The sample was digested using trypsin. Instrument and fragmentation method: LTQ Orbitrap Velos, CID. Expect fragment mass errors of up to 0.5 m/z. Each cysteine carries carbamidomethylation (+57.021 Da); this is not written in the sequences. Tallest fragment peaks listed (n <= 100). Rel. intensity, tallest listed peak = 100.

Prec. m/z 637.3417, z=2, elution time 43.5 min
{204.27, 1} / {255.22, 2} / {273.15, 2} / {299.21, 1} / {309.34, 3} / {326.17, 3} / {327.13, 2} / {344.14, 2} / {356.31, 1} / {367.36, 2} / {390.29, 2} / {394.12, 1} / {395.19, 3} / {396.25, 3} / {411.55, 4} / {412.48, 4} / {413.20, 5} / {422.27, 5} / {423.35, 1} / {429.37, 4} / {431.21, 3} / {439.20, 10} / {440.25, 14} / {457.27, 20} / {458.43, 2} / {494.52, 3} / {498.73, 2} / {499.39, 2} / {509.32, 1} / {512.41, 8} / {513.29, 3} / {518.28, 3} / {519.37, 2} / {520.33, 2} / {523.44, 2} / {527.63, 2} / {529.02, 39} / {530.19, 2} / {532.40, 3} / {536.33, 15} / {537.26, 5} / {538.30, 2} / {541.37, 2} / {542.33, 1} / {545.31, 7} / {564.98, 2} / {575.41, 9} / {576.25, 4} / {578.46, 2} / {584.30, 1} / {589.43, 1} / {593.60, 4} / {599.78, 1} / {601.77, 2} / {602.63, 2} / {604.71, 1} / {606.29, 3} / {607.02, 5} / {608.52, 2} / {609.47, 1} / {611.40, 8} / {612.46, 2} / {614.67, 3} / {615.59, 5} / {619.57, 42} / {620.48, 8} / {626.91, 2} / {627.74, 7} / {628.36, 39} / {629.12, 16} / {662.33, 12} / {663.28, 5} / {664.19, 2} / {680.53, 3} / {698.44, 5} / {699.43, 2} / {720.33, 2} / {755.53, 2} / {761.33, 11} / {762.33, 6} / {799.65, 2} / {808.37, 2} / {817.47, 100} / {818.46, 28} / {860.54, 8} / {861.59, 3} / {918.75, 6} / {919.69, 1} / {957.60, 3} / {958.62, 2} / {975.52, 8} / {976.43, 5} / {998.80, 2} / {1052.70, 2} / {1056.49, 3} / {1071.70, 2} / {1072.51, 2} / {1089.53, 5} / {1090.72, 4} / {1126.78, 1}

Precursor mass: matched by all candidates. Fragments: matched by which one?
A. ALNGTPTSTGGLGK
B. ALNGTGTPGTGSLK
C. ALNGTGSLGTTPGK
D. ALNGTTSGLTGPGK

A.

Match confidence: 0.99
Fragment annotation: 431.21 is y5, 439.20 is b5-H2O, 440.25 is b5-NH3, 457.27 is b5, 458.43 is b5 13C, 532.40 is y6, 536.33 is b6-H2O, 545.31 is y12²⁺, 619.57 is y7, 620.48 is y7 13C, 628.36 is parent-H2O²⁺, 720.33 is y8, 817.47 is y9, 818.46 is y9 13C, 975.52 is y11, 976.43 is y11 13C, 1089.53 is y12, 1090.72 is y12 13C